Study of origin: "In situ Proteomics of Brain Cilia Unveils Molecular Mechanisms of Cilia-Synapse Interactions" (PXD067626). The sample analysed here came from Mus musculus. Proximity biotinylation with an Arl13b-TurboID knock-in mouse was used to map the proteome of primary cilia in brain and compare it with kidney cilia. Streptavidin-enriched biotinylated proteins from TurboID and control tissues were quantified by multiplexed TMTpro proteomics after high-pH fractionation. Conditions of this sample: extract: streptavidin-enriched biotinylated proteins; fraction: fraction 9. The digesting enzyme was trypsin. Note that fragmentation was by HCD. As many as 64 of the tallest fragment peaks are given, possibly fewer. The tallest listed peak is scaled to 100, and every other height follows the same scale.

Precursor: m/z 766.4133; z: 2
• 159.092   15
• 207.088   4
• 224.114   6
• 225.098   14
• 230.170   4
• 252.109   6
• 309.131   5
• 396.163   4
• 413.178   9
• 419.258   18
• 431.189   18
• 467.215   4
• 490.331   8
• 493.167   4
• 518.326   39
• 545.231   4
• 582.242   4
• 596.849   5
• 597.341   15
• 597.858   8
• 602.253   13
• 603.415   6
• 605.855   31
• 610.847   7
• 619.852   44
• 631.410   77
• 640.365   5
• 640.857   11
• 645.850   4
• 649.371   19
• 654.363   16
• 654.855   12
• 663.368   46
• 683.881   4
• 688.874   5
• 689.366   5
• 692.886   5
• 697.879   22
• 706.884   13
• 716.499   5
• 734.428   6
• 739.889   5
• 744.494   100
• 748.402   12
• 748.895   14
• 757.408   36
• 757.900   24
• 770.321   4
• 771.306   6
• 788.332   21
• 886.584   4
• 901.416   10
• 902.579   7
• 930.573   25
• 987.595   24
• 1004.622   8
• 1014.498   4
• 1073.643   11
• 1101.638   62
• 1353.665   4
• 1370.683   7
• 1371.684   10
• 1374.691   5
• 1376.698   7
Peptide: (+304.21)-NVIIWGNHSST (0.99)
Precursor mass error: +0.3 ppm
Matched intensity: 78%
Backbone bonds with an ion: 10 of 10
Protein match: Malate dehydrogenase, cytoplasmic (Mdh1, P14152)
Species: Mus musculus
Observed mass: 1530.812 Da
Labelled peaks:
Imm-W: 159.092
internal-HS-H2O: 207.088
internal-NH-CO: 224.114
internal-HS: 225.098
internal-NH: 252.109
internal-GNH: 309.131
internal-GNHS: 396.163
y4-H2O: 413.178
b1: 419.258
y4: 431.189
a2: 490.331
b2: 518.326
y5: 545.231
y6: 602.253
a3: 603.415
b8-H2O 2+: 610.847
b8 2+: 619.852
b3: 631.410
b9-H2O 2+: 654.363
b9-NH3 2+: 654.855
b9 2+: 663.368
b10-H2O 2+: 697.879
b10 2+: 706.884
a4: 716.499
b4: 744.494
precursor-H2O 2+: 757.408
precursor-NH3 2+: 757.900
y7-H2O: 770.321
y7-NH3: 771.306
y7: 788.332
y8: 901.416
a5: 902.579
b5: 930.573
b6: 987.595
y9: 1014.498
a7: 1073.643
b7: 1101.638